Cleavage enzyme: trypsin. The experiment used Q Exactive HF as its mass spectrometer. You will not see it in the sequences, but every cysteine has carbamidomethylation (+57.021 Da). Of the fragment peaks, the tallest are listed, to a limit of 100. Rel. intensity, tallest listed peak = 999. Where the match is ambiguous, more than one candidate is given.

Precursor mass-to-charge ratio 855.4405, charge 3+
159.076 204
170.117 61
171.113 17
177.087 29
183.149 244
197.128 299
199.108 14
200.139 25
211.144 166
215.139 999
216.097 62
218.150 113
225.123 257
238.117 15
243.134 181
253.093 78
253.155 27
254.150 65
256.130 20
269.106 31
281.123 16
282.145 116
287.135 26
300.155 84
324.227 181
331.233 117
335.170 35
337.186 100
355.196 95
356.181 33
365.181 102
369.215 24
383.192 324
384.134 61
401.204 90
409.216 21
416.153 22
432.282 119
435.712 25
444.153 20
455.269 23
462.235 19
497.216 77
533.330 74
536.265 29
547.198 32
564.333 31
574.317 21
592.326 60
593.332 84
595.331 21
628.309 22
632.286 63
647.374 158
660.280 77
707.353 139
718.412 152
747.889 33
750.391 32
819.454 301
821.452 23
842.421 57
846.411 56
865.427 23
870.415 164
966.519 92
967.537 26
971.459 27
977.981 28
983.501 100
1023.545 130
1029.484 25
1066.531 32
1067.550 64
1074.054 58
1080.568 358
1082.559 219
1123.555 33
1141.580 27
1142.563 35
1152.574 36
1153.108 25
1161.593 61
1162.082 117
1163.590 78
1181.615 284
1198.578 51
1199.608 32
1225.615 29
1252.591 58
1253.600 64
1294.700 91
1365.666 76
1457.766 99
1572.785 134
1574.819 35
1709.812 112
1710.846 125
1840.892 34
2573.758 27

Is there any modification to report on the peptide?
No reportable modification.

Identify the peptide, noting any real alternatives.
1) EIGTPIIMHDYLTGGFTANTTLAK - almost certain, 99%

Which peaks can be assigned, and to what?
218.150 -> y2 +AK | 331.233 -> y3 +L | 432.282 -> y4 +T | 533.330 -> y5 +T | 647.374 -> y6 +N | 718.412 -> y7 +A | 819.454 -> y8 +T | 966.519 -> y9 +F | 1023.545 -> y10 +G | 1080.568 -> y11 +G | 1181.615 -> y12 +T | 1294.700 -> y13 +L | 1457.766 -> y14 +Y | 1572.785 -> y15 +D | 1840.892 -> y17 +MH | 1082.559 -> y20++ +PII | 1161.593 -> y22++ +GT | 243.134 -> b2 +EI | 300.155 -> b3 +G | 401.204 -> b4 +T | 200.139 -> y2-H2O | 1074.054 -> y20-NH3++ | 225.123 -> b2-H2O | 282.145 -> b3-H2O | 383.192 -> b4-H2O | 593.332 -> b6-H2O | 1252.591 -> b11-H2O | 215.139 -> a2 | 159.076 -> internal-GT | 171.113 -> internal-IG | 183.149 -> internal-PI-CO | 199.108 -> internal-TP | 211.144 -> internal-PI | 216.097 -> internal-NT | 238.117 -> internal-GTP-H2O | 253.093 -> internal-HD | 256.130 -> internal-GTP | 269.106 -> internal-MH | 287.135 -> internal-TAN | 324.227 -> internal-PII | 369.215 -> internal-IGTP | 384.134 -> internal-MHD | 416.153 -> internal-HDY | 455.269 -> internal-PIIM | 497.216 -> internal-IMHD | 547.198 -> internal-MHDY | 592.326 -> internal-PIIMH | 707.353 -> internal-PIIMHD | 1253.600 -> b11-H2O 13C

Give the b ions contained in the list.
b2, b3 and b4.

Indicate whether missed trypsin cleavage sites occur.
It has none.